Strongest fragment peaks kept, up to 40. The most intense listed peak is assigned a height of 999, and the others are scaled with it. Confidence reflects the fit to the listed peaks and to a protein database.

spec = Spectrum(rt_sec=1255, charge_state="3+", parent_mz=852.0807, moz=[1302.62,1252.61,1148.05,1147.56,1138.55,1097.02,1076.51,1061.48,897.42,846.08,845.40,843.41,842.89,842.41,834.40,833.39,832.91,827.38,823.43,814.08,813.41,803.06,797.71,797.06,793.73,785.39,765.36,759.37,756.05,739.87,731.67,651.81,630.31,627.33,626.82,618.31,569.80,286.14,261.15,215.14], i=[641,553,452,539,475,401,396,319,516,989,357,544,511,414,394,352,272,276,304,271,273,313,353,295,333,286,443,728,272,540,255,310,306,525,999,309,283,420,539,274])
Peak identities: 261.15 y2, 1076.51 y10, 1302.62 y12, 651.81 y12²⁺, 569.80 b10²⁺, 1252.61 b11, 626.82 b11²⁺, 739.87 b13²⁺, 832.91 b15²⁺, 897.42 b16²⁺, 1097.02 b20²⁺, 1147.56 b21²⁺, 618.31 b11-NH3²⁺, 759.37 b14-H2O²⁺, 1138.55 b21-H2O²⁺, 846.08 precursor-H2O³⁺
ID: DSPKRPKEAENPEGEEKEAATLE
Confidence: 90%
PTMs: none | Calculated monoisotopic mass: 2553.2195 Da | Mass error: +0.3 ppm | Share of listed intensity explained: 50% | Backbone bonds with an ion: 7 of 22 | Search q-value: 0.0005 | Protein match: Hepatoma-derived growth factor (HDGF, P51858) | Residues: 164-186 | Organism: Homo sapiens | Observed mass: 2553.220 Da

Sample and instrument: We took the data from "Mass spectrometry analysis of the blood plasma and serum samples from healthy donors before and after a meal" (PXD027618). Taxonomy: Homo sapiens. Healthy donors gave serum before a meal and 3, 5, 7 and 9 h after a meal to follow how microbiota-derived (non-human) peptides in the bloodstream change over time after food intake. Serum peptidomes were searched against a combined human and human-microbiota protein database. Recorded for this sample: material: blood serum; clinical group: healthy; extract: endogenous peptides (below 10 kDa ultrafiltrate, C18 desalted). The analysis was done without digesting the sample with a protease. The instrument in this experiment was Q Exactive HF.